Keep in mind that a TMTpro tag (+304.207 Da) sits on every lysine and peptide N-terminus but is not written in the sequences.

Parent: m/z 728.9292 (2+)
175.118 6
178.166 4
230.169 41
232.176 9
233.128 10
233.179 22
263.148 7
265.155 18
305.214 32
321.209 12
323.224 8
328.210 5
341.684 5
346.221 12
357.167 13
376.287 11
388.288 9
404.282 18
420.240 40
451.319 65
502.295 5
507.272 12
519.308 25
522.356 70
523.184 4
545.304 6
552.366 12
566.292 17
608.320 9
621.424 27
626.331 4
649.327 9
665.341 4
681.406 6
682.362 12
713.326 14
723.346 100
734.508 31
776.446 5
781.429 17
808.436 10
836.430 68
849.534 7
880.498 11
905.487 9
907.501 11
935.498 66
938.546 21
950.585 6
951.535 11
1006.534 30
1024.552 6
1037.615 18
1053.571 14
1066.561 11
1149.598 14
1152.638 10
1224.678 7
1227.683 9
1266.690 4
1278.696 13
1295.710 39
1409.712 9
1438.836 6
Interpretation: DSTDLLGK (prob. 99%)
Mods: only the fixed ones | Calculated monoisotopic mass: 1455.8430 Da | Precursor error: +0.6 ppm | Share of listed intensity explained: 42% | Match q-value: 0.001 | Source protein: Calcium/calmodulin-dependent protein kinase type IV (Camk4, P08414) | Location: 363-370 | Species: Mus musculus | Residues whose order the peaks leave open: L6-G7
Peak labels: b4 at 723.35, b5 at 836.43, y1 at 451.32, b1 at 420.24, intact tag at 305.21, y4 at 734.51, b7 at 1006.53, y3 at 621.42, y7 2+ at 519.31, y7 at 1037.62, b2 at 507.27, a5 at 808.44, b3 at 608.32, y5 at 849.53, y6 at 950.59

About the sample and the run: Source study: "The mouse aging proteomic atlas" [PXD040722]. Sampled organism(s): Mus musculus. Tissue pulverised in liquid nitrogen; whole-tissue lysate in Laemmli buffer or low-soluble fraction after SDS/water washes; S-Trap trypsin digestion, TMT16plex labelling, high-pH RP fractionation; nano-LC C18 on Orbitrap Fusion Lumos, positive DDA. Sample conditions: strain: C57BL/6J; genotype: wild type; mixed in run: ages 6, 15, 24 and 30 months. The proteins had been digested by trypsin. The peptides were measured on Orbitrap Fusion Lumos.